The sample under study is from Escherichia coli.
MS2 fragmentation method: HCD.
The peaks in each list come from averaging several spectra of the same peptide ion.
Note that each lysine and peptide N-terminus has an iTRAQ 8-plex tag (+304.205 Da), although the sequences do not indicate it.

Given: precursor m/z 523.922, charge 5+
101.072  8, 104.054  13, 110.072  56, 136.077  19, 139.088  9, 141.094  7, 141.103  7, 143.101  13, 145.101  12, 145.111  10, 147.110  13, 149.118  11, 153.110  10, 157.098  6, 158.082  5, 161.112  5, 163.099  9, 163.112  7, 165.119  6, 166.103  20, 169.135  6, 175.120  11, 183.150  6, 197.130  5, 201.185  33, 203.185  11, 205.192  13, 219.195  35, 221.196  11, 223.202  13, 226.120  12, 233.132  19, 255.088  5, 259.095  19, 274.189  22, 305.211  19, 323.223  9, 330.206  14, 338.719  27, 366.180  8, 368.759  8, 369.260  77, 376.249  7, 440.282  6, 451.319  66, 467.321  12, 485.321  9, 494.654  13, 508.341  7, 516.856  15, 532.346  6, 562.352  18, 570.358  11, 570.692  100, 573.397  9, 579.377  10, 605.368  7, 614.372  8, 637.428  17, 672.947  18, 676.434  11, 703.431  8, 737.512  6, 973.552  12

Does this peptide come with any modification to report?
None.

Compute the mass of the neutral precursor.
Using (m/z − 1.00728) × 5, the mass is 2614.574 Da.

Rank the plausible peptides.
#1 KPVVLQAHLDMVPQK (secure, 99%)

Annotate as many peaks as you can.
101.072 [imm. Q], 104.054 [imm. M], 110.072 [imm. H], 169.135 [int PV-CO], 197.130 [int PV], 226.120 [int PQ], 305.211 [cleaved tag], 330.206 [y3-NH3(2+)], 338.719 [y3(2+)], 366.180 [int HLD], 369.260 [b1(2+)], 440.282 [int VVLQ], 451.319 [y1], 467.321 [b3(2+)], 494.654 [b8(3+)], 508.341 [b4-NH3(2+)], 516.856 [b4(2+)], 532.346 [b9(3+)], 562.352 [y2-NH3], 570.692 [b10(3+)], 573.397 [b5(2+)], 579.377 [y2], 614.372 [b11(3+)], 637.428 [b6(2+)], 672.947 [b7(2+)], 676.434 [y3], 737.512 [b1]